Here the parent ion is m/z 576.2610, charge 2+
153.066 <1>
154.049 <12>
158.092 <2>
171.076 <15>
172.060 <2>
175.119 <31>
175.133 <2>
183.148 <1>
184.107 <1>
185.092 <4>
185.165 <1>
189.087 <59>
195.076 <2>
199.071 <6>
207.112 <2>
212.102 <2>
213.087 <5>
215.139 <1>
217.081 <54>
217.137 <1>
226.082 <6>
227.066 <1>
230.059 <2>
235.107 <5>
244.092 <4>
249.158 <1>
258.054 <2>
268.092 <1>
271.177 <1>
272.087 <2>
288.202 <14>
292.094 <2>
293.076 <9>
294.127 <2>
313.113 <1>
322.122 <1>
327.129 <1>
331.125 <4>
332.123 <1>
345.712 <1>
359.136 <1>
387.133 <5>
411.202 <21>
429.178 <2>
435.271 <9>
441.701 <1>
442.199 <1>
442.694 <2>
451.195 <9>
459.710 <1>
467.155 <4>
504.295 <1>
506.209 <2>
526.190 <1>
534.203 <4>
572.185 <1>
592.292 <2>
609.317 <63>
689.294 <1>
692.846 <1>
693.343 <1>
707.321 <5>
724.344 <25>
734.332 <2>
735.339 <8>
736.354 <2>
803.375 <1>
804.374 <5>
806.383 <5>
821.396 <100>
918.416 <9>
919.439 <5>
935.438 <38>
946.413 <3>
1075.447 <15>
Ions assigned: {"175.12": "y1", "288.20": "y2", "435.27": "y3", "609.32": "y4", "724.34": "y5", "821.40": "y6", "411.20": "y6²⁺", "935.44": "y7", "217.08": "b2", "331.13": "b3", "158.09": "y1-NH3", "271.18": "y2-NH3", "592.29": "y4-NH3", "707.32": "y5-NH3", "804.37": "y6-NH3", "918.42": "y7-NH3", "459.71": "y7-NH3²⁺", "199.07": "b2-H2O", "313.11": "b3-H2O", "189.09": "a2", "184.11": "int. NP-CO", "185.09": "int. PD-CO", "212.10": "int. NP", "213.09": "int. PD", "226.08": "int. EN-H2O", "244.09": "int. EN", "294.13": "int. C[Propionamide]F-CO", "322.12": "int. C[Propionamide]F", "327.13": "int. NPD", "387.13": "int. PDC[Propionamide]", "534.20": "int. PDC[Propionamide]F"}
Call: SENPDC[Propionamide]FIR
Reliability: high, 90%
Mods: propionamide on C6 | Elemental formula: C48H74N14O17S | Precursor error: -0.2 ppm | Explained intensity: 78% | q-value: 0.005 | Measured neutral mass: 1150.507 Da

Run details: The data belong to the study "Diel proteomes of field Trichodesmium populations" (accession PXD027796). Peptides were generated by digestion with trypsin. Mass spectrometer: Q Exactive HF.